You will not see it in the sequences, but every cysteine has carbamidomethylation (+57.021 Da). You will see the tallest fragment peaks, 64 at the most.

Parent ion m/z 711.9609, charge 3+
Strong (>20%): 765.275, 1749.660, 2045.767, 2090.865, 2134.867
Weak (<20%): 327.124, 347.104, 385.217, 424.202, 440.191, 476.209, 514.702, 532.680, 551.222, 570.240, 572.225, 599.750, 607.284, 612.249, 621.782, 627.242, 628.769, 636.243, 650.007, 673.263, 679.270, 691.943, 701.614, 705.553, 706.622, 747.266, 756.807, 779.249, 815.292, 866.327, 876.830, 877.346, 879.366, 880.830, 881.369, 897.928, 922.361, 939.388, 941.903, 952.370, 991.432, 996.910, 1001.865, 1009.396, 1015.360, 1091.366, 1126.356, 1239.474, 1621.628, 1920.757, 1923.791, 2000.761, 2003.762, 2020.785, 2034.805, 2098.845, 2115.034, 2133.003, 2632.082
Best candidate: VNK(+43.01)ECCHGDLLECADDR 65%
Neutral mass: 2132.861 Da
Interpreted peaks:
385.217 → b3
476.209 → y4
514.702 → b8^2
572.225 → b9^2
628.769 → b10^2
636.243 → y5
747.266 → y6-H2O
765.275 → y6
866.327 → y14-H2O^2
952.370 → y15-NH3^2
991.432 → y8
1009.396 → y16-NH3^2
1239.474 → b10-NH3
1749.660 → y14
1920.757 → y15
2034.805 → y16

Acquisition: Derived from Mus musculus. Sample details: material: sperm from caudal epididymis; time: 8 weeks old; multiplexed genotypes: Tmem232 knockout and wild type. Proteins were subjected to digestion with trypsin. The spectra were recorded on timsTOF Pro. These are deconvoluted peaks, so an ion of higher charge, the precursor included, can appear at its 1+ m/z.